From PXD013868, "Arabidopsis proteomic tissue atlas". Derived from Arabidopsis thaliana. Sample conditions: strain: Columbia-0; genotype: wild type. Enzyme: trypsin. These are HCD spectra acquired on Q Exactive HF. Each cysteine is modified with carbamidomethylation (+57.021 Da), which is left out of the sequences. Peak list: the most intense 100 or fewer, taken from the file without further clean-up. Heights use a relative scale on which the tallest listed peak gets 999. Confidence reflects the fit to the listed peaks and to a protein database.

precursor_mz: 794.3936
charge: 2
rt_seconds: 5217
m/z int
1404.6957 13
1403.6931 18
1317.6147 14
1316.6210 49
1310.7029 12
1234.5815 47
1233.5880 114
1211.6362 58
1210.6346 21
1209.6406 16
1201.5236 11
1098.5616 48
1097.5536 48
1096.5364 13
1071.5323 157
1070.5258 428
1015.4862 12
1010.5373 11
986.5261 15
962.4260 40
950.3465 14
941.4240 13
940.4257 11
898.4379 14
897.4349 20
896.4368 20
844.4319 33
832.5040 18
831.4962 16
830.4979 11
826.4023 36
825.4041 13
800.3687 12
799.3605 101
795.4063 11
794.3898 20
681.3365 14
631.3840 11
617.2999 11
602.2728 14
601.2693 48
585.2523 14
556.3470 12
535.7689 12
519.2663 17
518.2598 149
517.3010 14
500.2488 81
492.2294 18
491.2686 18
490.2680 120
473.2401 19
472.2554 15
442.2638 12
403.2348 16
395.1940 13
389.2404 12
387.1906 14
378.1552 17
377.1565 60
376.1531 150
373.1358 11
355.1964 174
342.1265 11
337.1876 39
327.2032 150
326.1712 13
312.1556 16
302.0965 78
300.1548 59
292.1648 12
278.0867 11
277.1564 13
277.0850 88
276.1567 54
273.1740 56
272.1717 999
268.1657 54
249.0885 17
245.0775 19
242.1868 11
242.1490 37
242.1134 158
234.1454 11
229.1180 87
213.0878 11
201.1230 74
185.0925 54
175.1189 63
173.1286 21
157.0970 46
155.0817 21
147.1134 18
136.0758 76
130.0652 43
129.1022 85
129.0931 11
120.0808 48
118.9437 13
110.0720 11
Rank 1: SPGLYPEGLTWDPR
Probability: 99%
Alternative assignments: none in contention
Mods: none | Formula: C73H106N18O22 | Theoretical neutral mass: 1586.7729 Da | Mass error: -0.2 ppm | Matched intensity: 63% | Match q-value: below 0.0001 | Precursor neutral mass: 1586.773 Da | Stretches of unproven order: S1-P2, P6-E7, G8-D12
What each peak is: 175.1189 is y1; 272.1717 is y2; 844.4319 is y7; 1070.5258 is y9; 535.7689 is y9(2+); 1233.5880 is y10; 617.2999 is y10(2+); 1403.6931 is y12; 185.0925 is b2; 242.1134 is b3; 355.1964 is b4; 518.2598 is b5; 1316.6210 is b12; 337.1876 is b4-H2O; 500.2488 is b5-H2O; 157.0970 is a2; 327.2032 is a4; 490.2680 is a5; 794.3898 is precursor(2+); 155.0817 is internal PG; 213.0878 is internal DP; 268.1657 is internal PGL; 277.1564 is internal LY; 300.1548 is internal EGL; 136.0758 is immonium Y; 273.1740 is y2+i; 491.2686 is a5+i; 519.2663 is b5+i; 1071.5323 is y9+i; 1234.5815 is y10+i; 1317.6147 is b12+i; 1404.6957 is y12+i